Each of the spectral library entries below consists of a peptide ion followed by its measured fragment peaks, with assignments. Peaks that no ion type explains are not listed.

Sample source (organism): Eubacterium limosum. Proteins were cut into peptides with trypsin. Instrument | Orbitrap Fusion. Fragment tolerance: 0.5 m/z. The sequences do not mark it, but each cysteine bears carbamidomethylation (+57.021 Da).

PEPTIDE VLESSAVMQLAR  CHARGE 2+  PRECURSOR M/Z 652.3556
* 213.2, 12% b2
* 246.2, 39% y2
* 342.2, 18% b3
* 359.3, 41% y3
* 360.1, 5% y3 13C
* 429.3, 10% b4
* 430.3, 3% b4 13C
* 487.3, 59% y4
* 488.2, 10% y4 13C
* 498.3, 10% b5-H2O
* 516.3, 12% b5
* 546.3, 19% y10^2
* 569.4, 24% b6-H2O
* 570.5, 6% b6-H2O 13C
* 587.4, 43% b6
* 588.4, 11% b6 13C
* 618.4, 100% y5
* 619.4, 28% y5 13C
* 643.7, 62% precursor-H2O^2
* 668.4, 16% b7-H2O
* 669.3, 7% b7-H2O 13C
* 686.4, 50% b7
* 687.4, 11% b7 13C
* 717.4, 89% y6
* 718.4, 24% y6 13C
* 788.5, 51% y7
* 789.6, 17% y7 13C
* 817.5, 29% b8
* 818.5, 8% b8 13C
* 875.6, 31% y8
* 927.5, 8% b9-H2O
* 945.5, 29% b9
* 946.5, 8% b9 13C
* 962.5, 48% y9
* 963.5, 26% y9 13C
* 1040.6, 4% b10-H2O
* 1058.6, 65% b10
* 1059.5, 24% b10 13C
* 1091.6, 46% y10
* 1092.7, 23% y10 13C
* 1112.6, 4% b11-NH3
* 1129.6, 50% b11
* 1130.7, 22% b11 13C
Confidence in the match: near certain

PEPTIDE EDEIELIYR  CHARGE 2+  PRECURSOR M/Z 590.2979
* 227.1, 5% b2-H2O
* 338.1, 100% y2
* 356.1, 15% b3-H2O
* 357.0, 5% b3-H2O 13C
* 374.1, 7% b3
* 451.2, 46% y3
* 452.2, 17% y3 13C
* 469.2, 32% b4-H2O
* 470.3, 9% b4-H2O 13C
* 487.0, 5% b4
* 564.3, 83% y4
* 565.2, 13% y4 13C
* 581.0, 85% precursor-H2O^2
* 598.2, 16% b5-H2O
* 599.2, 6% b5-H2O 13C
* 616.1, 9% b5
* 693.3, 46% y5
* 694.4, 17% y5 13C
* 729.2, 9% b6
* 806.5, 17% y6
* 807.5, 8% y6 13C
* 824.3, 31% b7-H2O
* 825.4, 17% b7-H2O 13C
* 842.4, 17% b7
* 935.6, 9% y7
* 987.4, 5% b8-H2O
Confidence in the match: near certain

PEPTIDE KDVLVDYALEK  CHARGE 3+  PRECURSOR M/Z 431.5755
* 147.2, 7% y1
* 258.2, 2% y2-H2O
* 276.1, 12% y2
* 278.2, 57% b5^2
* 312.3, 36% y5^2
* 335.7, 33% b6^2
* 343.1, 9% b3
* 369.7, 72% y6^2
* 389.2, 44% y3
* 390.2, 9% y3 13C
* 417.4, 30% b7^2
* 419.1, 35% y7^2
* 443.8, 25% b8-H2O^2
* 452.7, 22% b8^2
* 456.2, 100% b4
* 457.3, 28% b4 13C
* 460.2, 35% y4
* 461.3, 9% y4 13C
* 509.4, 11% b9^2
* 555.3, 36% b5
* 556.3, 9% b5 13C
* 573.9, 18% b10^2 or y10-H2O^2
* 623.3, 35% y5
* 624.3, 8% y5 13C
* 652.3, 14% b6-H2O
* 653.2, 4% b6-H2O 13C
* 670.3, 22% b6
* 671.2, 8% b6 13C
* 738.3, 87% y6
* 739.3, 27% y6 13C
* 833.4, 4% b7
* 837.4, 4% y7
Confidence in the match: near certain

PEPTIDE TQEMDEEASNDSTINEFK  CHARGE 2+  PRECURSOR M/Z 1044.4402
* 359.4, 7% b3
* 405.4, 5% y3-H2O
* 537.3, 52% y4
* 538.3, 12% y4 13C
* 605.2, 20% b5
* 716.4, 18% b6-H2O
* 734.3, 6% b6
* 751.6, 25% y6
* 838.5, 39% y7
* 839.5, 11% y7 13C
* 845.4, 19% b7-H2O
* 863.5, 27% b7
* 906.3, 7% a8
* 916.3, 16% b8-H2O
* 917.4, 19% b8-NH3
* 929.9, 15% y16^2
* 934.4, 34% b8
* 953.5, 31% y8
* 954.4, 6% y8 13C
* 1003.5, 13% b9-H2O
* 1021.4, 12% b9
* 1067.6, 46% y9
* 1068.5, 19% y9 13C
* 1135.4, 5% b10
* 1137.6, 18% y10-NH3
* 1154.6, 97% y10
* 1155.6, 38% y10 13C
* 1225.6, 100% y11
* 1226.7, 57% y11 13C
* 1250.5, 26% b11
* 1251.5, 22% b11 13C
* 1319.6, 6% b12-H2O
* 1320.5, 6% b12-NH3
* 1336.7, 6% y12-H2O
* 1337.7, 15% y12-NH3 or b12
* 1354.7, 60% y12
* 1355.7, 18% y12 13C
* 1420.6, 11% b13-H2O
* 1438.5, 5% b13
* 1465.8, 6% y13-H2O
* 1483.8, 32% y13
* 1484.8, 15% y13 13C
* 1533.7, 28% b14-H2O
* 1534.5, 6% b14-H2O 13C
* 1551.7, 41% b14
* 1552.9, 11% b14 13C
* 1598.9, 41% y14
* 1599.7, 9% y14 13C
* 1776.7, 8% b16-H2O
* 1794.7, 26% b16
* 1795.9, 15% b16 13C
* 1858.9, 17% y16
* 1859.8, 8% y16 13C
* 1924.9, 6% b17-NH3
* 1941.8, 17% b17
* 1942.6, 9% b17 13C
Confidence in the match: near certain

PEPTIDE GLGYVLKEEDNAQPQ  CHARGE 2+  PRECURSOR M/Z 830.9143
* 244.2, 15% y2
* 373.1, 5% b4-H2O
* 822.1, 9% precursor-H2O^2
* 860.5, 2% b8
* 930.3, 3% y8
* 989.5, 5% b9
* 1058.5, 2% y9
* 1171.5, 4% y10
* 1218.5, 3% b11
* 1271.5, 2% b12-H2O
* 1289.6, 11% b12
* 1290.6, 6% b12 13C
* 1399.7, 2% b13-H2O
* 1400.6, 5% b13-NH3
* 1401.6, 2% b13-NH3 13C
* 1417.6, 100% b13
* 1418.6, 53% b13 13C
Confidence in the match: near certain

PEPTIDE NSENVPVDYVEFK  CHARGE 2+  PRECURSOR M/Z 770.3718
* 331.1, 3% b3
* 423.3, 3% y3
* 428.1, 2% b4-NH3
* 516.2, 5% a5
* 522.4, 3% y4
* 527.2, 17% b5-NH3
* 528.2, 4% b5-NH3 13C
* 544.2, 61% b5
* 545.3, 6% b5 13C
* 685.3, 3% y5
* 761.5, 24% precursor-H2O^2
* 996.5, 100% y8
* 997.5, 55% y8 13C
* 1018.4, 4% b9
* 1095.5, 7% y9
* 1096.5, 3% y9 13C
* 1117.5, 5% b10
* 1209.5, 11% y10
* 1210.6, 7% y10 13C
Confidence in the match: near certain